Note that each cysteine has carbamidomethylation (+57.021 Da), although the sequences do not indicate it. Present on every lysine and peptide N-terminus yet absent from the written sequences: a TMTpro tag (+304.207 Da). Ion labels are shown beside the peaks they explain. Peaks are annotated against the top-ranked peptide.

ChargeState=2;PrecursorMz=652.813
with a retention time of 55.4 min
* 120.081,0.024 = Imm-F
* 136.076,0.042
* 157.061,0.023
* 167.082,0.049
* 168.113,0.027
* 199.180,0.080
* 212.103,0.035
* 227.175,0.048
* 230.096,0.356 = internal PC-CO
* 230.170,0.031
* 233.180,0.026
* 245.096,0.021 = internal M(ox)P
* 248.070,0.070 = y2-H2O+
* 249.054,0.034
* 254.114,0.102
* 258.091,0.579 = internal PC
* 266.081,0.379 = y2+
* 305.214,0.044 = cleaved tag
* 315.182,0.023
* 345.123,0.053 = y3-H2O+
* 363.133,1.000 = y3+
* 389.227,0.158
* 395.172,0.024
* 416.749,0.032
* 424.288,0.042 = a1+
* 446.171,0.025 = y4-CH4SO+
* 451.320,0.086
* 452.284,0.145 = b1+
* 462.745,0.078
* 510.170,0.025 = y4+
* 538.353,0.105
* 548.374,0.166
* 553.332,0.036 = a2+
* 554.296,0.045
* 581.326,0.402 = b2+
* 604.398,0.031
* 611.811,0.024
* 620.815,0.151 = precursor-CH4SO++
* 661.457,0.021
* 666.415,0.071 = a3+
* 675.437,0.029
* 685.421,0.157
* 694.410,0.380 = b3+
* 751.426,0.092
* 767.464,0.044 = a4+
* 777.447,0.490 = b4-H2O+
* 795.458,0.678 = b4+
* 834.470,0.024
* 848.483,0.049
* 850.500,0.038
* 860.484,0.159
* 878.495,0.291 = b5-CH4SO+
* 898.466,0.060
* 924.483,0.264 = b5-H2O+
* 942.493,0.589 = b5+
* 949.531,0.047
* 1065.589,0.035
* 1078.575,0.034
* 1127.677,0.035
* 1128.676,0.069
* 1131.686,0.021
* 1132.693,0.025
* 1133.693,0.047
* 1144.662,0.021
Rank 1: FELTM(ox)PCS
Certainty: 99%
Taxon: Mus musculus; Measured neutral mass: 1303.611 Da; Stretches of unproven order: C7-S8

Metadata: Sample origin: Mus musculus. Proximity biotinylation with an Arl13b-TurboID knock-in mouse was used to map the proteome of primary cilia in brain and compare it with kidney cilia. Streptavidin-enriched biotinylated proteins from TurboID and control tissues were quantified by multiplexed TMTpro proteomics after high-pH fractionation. Streptavidin bead enrichment of biotinylated proteins, on-bead trypsin digestion, TMTpro labelling, pooling, high-pH reversed-phase fractionation (6 or 12 fractions); nanoLC on Accucore C18 with FAIMS on Orbitrap Exploris 480 or Ascend, HCD MS2. Experimental condition: extract: streptavidin-enriched biotinylated proteins; fraction: fraction 6. Protease: trypsin. Fragmentation used: HCD.